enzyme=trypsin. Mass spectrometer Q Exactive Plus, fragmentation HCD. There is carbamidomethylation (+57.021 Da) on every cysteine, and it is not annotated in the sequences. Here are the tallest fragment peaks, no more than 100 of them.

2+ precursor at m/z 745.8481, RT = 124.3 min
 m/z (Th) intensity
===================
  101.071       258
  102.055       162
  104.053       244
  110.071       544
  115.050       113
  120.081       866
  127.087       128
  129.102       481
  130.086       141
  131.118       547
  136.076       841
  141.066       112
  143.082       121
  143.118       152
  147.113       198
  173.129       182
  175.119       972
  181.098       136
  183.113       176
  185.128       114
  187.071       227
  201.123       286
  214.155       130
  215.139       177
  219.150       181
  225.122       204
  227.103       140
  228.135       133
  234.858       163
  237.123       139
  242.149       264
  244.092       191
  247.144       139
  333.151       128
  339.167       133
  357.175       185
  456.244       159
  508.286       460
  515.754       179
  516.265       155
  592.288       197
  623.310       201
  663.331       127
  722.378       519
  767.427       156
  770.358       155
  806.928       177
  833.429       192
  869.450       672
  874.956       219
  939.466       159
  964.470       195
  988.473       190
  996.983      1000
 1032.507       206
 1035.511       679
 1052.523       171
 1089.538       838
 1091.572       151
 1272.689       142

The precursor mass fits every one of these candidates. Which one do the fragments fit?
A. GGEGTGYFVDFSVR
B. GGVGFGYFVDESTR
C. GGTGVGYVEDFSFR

A = GGEGTGYFVDFSVR.

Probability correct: 99%
Peak annotations: {"102.055": "imm(E)", "115.050": "b2", "120.081": "imm(F)", "136.076": "imm(Y)", "175.119": "y1", "244.092": "b3", "508.286": "y4", "623.310": "y5", "722.378": "y6", "869.450": "y7", "1032.507": "y8", "1089.538": "y9"}